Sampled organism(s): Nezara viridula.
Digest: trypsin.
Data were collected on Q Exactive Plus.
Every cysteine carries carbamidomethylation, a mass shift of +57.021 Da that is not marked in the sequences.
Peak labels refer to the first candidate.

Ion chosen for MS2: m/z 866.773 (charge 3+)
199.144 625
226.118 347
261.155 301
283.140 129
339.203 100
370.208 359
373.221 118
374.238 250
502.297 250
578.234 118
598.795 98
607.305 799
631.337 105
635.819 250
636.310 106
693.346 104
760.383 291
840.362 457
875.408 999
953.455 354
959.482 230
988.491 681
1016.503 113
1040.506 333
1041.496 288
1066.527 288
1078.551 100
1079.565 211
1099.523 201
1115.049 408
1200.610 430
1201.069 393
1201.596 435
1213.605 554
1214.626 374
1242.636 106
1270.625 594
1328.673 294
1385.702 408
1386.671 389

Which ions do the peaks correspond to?
y2 +NK (261.155); y3 +L (374.238); y4 +Q (502.297); y5 +E (631.337); y6 +E (760.383); y7 +D (875.408); y8 +I (988.491); y10 +PQ (1213.605); y10^2+ (607.305); y11 +G (1270.625); y11^2+ (635.819); y18^2+ (1066.527); y19^2+ +P (1115.049); b2 +VV (199.144); b4 +GN (370.208); b11 (1200.610); b12 +Q (1328.673); b13 +G (1385.702); b13^2+ (693.346); y9-NH3 (1099.523); y10-NH3^2+ (598.795); b19-NH3^2+ (1040.506); PQ internal (226.118); QGP internal (283.140); PQI internal (339.203); PFK internal (373.221)

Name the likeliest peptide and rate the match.
VVGNPFKVETEQGPQIDEEQLNK [0.99]

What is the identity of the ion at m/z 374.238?
The ion y3 accounts for m/z 374.238: the last 3 residues (LNK), charge 1+.